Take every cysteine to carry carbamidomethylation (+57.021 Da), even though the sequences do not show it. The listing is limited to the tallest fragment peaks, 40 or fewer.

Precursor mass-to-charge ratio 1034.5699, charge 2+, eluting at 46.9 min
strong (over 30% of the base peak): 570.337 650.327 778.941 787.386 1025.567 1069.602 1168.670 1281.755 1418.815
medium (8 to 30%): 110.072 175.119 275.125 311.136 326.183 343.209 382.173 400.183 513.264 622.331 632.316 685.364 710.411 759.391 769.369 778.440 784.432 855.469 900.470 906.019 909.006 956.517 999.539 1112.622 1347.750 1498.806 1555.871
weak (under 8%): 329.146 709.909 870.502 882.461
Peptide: EQAALHHLVLTAVDGGIPAR
Reliability: 99%
Lower-ranked matches: none in contention
Calculated mass: 2067.1225 Da
Matched intensity: 97%
Backbone bonds with an ion: 15 of 19
Protein's organism: Homo sapiens
Order not fixed by the main ion series: E1-Q2, G15-I17, P18-A19
Identified fragments: 175.12 = y(1); 343.21 = y(3); 570.34 = y(6); 685.36 = y(7); 784.43 = y(8); 855.47 = y(9); 956.52 = y(10); 1069.60 = y(11); 1168.67 = y(12); 1281.76 = y(13); 1418.82 = y(14); 709.91 = y(14)^2; 1555.87 = y(15); 778.44 = y(15)^2; 870.50 = y(17)^2; 906.02 = y(18)^2; 329.15 = b(3); 400.18 = b(4); 513.26 = b(5); 650.33 = b(6); 787.39 = b(7); 900.47 = b(8); 999.54 = b(9); 1112.62 = b(10); 1498.81 = b(14); 326.18 = y(3)-NH3; 311.14 = b(3)-H2O; 382.17 = b(4)-H2O; 632.32 = b(6)-H2O; 769.37 = b(7)-H2O; 882.46 = b(8)-H2O; 622.33 = a(6); 759.39 = a(7); 1025.57 = precursor-H2O^2; 275.13 = HH internal; 110.07 = immonium H; 710.41 = y(14)^2+i; 778.94 = y(15)^2+i

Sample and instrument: The material is from Homo sapiens. Proteins were proteolysed with trypsin. Tandem mass spectra were obtained by HCD.